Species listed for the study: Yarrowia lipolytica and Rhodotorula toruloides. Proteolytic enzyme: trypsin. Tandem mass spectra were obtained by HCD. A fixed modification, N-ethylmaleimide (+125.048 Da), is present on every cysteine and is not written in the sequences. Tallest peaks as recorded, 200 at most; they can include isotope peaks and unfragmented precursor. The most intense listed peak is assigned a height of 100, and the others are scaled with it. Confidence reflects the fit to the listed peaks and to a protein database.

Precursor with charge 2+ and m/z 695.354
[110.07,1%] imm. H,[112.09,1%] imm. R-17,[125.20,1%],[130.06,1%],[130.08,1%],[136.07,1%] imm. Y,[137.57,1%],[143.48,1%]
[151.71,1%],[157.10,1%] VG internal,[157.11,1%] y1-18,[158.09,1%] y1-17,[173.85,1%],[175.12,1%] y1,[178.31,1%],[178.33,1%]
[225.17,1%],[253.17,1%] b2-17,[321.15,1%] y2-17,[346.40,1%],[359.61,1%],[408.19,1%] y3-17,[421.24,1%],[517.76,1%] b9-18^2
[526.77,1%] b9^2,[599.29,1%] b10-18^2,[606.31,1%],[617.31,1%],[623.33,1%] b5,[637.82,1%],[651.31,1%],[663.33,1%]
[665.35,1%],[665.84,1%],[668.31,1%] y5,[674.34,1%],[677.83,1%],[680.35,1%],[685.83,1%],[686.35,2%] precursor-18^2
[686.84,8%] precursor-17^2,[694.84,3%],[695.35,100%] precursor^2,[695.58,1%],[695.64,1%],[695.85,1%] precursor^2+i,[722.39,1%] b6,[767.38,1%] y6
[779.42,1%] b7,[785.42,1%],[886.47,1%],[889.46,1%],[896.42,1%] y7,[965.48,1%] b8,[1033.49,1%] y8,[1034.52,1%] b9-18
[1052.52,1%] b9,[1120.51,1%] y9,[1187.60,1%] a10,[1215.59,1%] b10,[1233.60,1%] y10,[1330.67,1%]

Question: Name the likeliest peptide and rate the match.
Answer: RLSHEVGWSYR 99%

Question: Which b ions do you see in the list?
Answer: b5, b6, b7, b8, b9 and b10.

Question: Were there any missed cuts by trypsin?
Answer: 1 in total, after R1.

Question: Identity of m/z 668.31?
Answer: Peak at m/z 668.31, assigned y5: the last 5 residues (GWSYR), charge 1+.